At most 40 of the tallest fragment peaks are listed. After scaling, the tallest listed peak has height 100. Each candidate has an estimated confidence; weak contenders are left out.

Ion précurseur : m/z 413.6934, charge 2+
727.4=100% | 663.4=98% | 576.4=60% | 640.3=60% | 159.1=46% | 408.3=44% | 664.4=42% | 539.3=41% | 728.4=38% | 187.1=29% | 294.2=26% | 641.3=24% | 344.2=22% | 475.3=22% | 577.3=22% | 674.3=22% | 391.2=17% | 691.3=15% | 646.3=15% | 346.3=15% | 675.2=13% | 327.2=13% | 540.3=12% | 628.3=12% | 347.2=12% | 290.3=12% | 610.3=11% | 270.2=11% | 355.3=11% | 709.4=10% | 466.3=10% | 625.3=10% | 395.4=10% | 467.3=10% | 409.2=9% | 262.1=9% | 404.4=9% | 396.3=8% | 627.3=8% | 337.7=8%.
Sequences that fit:
  VSTMNM(ox)K [99%]
Modified residues: oxidation on M6; Mass error: -0.3 ppm; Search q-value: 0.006; Measured neutral mass: 825.372 Da; Order not fixed by the main ion series: M6-K7
Fragment assignments: 159.1 [a(2)]; 187.1 [b(2)]; 270.2 [b(3)-H2O or y(4)++]; 294.2 [y(2)]; 391.2 [y(3)-NH3 or a(4)]; 408.3 [y(3)]; 409.2 [y(3) isotope]; 539.3 [y(4)]; 540.3 [y(4) isotope]; 640.3 [y(5)]; 641.3 [y(5) isotope]; 709.4 [y(6)-H2O]; 727.4 [y(6)]; 728.4 [y(6) isotope]

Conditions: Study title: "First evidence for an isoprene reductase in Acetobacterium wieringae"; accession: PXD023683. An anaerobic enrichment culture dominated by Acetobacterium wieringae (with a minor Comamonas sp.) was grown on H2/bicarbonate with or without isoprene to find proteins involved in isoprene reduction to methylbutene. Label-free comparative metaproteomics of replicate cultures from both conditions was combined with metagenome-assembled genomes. Enzyme: trypsin. For these measurements the instrument was Orbitrap Fusion Lumos and fragmentation was done by HCD. Fragments were measured at unit resolution, so match them within 0.5 m/z.